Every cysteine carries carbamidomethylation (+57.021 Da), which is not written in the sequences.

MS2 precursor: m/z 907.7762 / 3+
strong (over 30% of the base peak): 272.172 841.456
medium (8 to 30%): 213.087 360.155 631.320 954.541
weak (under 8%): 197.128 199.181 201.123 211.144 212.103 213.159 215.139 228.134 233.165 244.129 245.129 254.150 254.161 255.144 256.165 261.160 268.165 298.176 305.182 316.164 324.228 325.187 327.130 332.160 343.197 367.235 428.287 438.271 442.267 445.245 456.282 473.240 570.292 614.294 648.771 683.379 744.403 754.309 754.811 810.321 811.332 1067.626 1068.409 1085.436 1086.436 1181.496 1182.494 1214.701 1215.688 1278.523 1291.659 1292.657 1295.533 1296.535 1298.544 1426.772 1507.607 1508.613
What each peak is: {"y2+ +PR": 272.172, "y5+ +PFD": 631.320, "y5++": 316.164, "y6+ +L": 744.403, "y7+ +P": 841.456, "y8+ +L": 954.541, "y9+ +I": 1067.626, "y10+ +F": 1214.701, "y12+ +PD": 1426.772, "b3+ +AIA": 256.165, "b4+ +S": 343.197, "b5+ +L": 456.282, "b8+ +VSD[+52.9115]": 810.321, "b10+ +EE": 1068.409, "b11+ +L": 1181.496, "b12+ +N": 1295.533, "b14+ +PD": 1507.607, "y2-H2O+": 254.161, "y2-NH3+": 255.144, "y5-NH3+": 614.294, "b4-H2O+": 325.187, "b5-H2O+": 438.271, "a5+": 428.287, "int(SL)": 201.123, "int(LP)": 211.144, "int(NP)": 212.103, "int(PD)": 213.087, "int(LV)": 213.159, "int(LN)": 228.134, "int(FI-CO)": 233.165, "int(PF)": 245.129, "int(FI)": 261.160, "int(ILP)": 324.228, "int(NPD)": 327.130, "int(PDF)": 360.155, "int(PDFI)": 473.240, "int(PLPFD)": 570.292, "int(PDFILP)": 683.379, "b11+ isotope": 1182.494, "b12+ isotope": 1296.535, "b14+ isotope": 1508.613}
Call: AIASLVSDEELNPDFILPLPFDPR + an iron(III) ion in place of three protons (+52.911 Da) (site open)
Reliability: 90%
Species: Acetivibrio thermocellus

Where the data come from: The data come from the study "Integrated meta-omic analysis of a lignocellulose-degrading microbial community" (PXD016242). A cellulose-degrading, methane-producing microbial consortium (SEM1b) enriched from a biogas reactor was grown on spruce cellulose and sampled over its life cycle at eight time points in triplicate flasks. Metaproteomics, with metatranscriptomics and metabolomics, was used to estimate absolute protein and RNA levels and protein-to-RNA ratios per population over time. Peptides were generated by digestion with trypsin. Mass spectrometer: Q Exactive. Fragmentation method: HCD.